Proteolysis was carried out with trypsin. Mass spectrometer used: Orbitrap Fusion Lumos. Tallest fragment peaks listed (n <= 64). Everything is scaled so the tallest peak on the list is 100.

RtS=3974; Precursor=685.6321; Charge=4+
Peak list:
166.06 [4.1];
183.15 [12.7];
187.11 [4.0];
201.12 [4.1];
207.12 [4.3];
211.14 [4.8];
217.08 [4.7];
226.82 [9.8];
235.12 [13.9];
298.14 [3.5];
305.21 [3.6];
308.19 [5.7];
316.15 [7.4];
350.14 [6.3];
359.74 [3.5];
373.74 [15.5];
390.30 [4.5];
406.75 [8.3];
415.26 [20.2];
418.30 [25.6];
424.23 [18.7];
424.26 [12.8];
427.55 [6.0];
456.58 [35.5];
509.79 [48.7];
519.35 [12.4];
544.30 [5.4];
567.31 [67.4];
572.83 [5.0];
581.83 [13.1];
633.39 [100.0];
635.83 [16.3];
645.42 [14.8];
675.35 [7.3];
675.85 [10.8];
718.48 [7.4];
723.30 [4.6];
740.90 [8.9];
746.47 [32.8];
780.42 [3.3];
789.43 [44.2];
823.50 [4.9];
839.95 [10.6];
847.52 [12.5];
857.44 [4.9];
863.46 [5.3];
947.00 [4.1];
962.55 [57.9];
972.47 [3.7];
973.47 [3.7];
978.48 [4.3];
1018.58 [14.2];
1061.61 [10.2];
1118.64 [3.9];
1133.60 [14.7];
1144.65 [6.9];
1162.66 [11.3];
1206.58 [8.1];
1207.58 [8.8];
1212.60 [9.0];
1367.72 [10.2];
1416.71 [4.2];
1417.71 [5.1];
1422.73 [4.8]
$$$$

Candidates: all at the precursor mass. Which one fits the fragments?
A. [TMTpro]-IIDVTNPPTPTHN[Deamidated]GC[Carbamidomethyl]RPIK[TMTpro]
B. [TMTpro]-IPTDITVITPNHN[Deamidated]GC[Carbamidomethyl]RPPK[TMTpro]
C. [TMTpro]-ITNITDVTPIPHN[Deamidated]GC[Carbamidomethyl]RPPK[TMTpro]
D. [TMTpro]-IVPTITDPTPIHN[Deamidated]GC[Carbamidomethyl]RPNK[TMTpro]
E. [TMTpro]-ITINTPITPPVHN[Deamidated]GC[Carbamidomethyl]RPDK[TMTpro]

Best fit: C
The number of matched b and y ions is 1 for A, 8 for B, 21 for C, 1 for D and 5 for E.

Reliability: 99%
Marked peaks:
183.15,int PI-CO
201.12,int VT
207.12,int PH-CO
211.14,int PI
217.08,int TD
235.12,int PH
298.14,int TDV-H2O
305.21,tag ion
316.15,int TDV
350.14,int PHN[Deamidated]
390.30,a1
418.30,b1
424.23,y8(3+)
456.58,y9(3+)
509.79,y6(2+)
519.35,b2
567.31,y7(2+)
633.39,b3
635.83,y8(2+)
645.42,y3
675.85,y9-NH3(2+)
718.48,a4
723.30,int PHN[Deamidated]GC[Carbamidomethyl]R
740.90,y10(2+)
746.47,b4
789.43,y11(2+)
839.95,y12(2+)
847.52,b5
947.00,y14(2+)
962.55,b6
1018.58,y6
1061.61,b7
1133.60,y7
1144.65,b8-H2O
1162.66,b8
1367.72,y9